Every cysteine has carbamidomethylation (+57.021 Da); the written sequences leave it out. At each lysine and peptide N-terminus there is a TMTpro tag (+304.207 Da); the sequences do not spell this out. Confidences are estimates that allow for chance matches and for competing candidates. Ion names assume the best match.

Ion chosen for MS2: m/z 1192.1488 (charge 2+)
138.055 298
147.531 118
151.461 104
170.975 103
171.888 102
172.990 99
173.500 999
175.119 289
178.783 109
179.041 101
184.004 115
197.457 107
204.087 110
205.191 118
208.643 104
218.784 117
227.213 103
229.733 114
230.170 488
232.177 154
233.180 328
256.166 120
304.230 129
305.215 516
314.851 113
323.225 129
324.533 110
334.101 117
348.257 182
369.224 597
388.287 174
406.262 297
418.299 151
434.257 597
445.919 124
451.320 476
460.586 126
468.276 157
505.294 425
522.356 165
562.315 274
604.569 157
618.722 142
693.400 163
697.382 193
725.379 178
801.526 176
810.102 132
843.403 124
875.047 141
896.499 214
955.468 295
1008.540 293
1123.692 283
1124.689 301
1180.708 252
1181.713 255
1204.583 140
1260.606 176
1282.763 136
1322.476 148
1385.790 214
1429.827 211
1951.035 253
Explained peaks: 175.119 [y1], 369.224 [y3], 801.526 [y4], 1123.692 [y7], 1180.708 [y8], 434.257 [b1], 505.294 [b2], 562.315 [b3], 725.379 [b4], 955.468 [b6], 1260.606 [b9], 406.262 [a1], 697.382 [a4], 305.215 [cleaved tag], 1124.689 [y7 M+1], 1181.713 [y8 M+1]
Interpretation: EAGYTEFTGPPQKPPR
Probability correct: 99%
Mods: only the fixed ones | Molecular formula: C96[13C]14H169N23[15N]4O31 | Error: +0.1 ppm | Intensity explained: 37% | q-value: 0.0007 | Protein match: Protein-tyrosine kinase 2-beta (Ptk2b, P70600) | Position in protein: 846-861 | Protein's organism: Rattus norvegicus | Order taken from the database: T5-E6, F7-T8, P10-Q12

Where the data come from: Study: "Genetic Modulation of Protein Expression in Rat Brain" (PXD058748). Sample origin: Rattus norvegicus. Sample details: material: whole brain. Protein cleavage by trypsin. MS instrument: Orbitrap Fusion | fragmentation: HCD.